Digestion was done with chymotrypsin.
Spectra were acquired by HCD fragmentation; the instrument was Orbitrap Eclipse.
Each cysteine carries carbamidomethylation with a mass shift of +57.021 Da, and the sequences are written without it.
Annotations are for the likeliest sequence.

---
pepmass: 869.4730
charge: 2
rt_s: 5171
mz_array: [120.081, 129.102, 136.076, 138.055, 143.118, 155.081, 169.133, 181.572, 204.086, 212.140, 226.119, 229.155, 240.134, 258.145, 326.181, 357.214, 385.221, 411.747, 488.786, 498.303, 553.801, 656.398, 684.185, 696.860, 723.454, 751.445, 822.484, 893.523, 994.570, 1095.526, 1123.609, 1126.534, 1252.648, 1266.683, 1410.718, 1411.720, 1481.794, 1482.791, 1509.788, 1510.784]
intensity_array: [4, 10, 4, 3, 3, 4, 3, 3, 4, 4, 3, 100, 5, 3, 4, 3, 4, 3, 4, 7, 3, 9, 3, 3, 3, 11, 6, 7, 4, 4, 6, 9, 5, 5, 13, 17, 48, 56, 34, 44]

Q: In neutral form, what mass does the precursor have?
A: By the relation M = (m/z − 1.00728) × 2, M is 1736.931 Da.

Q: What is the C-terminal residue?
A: Leucine or isoleucine, L/I.

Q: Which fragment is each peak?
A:
m/z 229.155: y2+
m/z 385.221: b3+
m/z 498.303: b4+
m/z 751.445: b7+
m/z 822.484: b8+
m/z 411.747: b8++
m/z 893.523: b9+
m/z 994.570: b10+
m/z 1123.609: b11+
m/z 1252.648: b12+
m/z 1410.718: b14+
m/z 1509.788: b15+
m/z 488.786: b10-H2O++
m/z 553.801: b11-NH3++
m/z 696.860: b14-H2O++
m/z 723.454: a7+
m/z 1481.794: a15+
m/z 155.081: int. PG
m/z 240.134: int. TGV-H2O
m/z 258.145: int. TGV
m/z 1411.720: b14+ M+1
m/z 1482.791: a15+ M+1
m/z 1510.784: b15+ M+1

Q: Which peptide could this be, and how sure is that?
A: LRDLPGVAATEETGVPL
ID confidence: 99%

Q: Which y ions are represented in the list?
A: y2.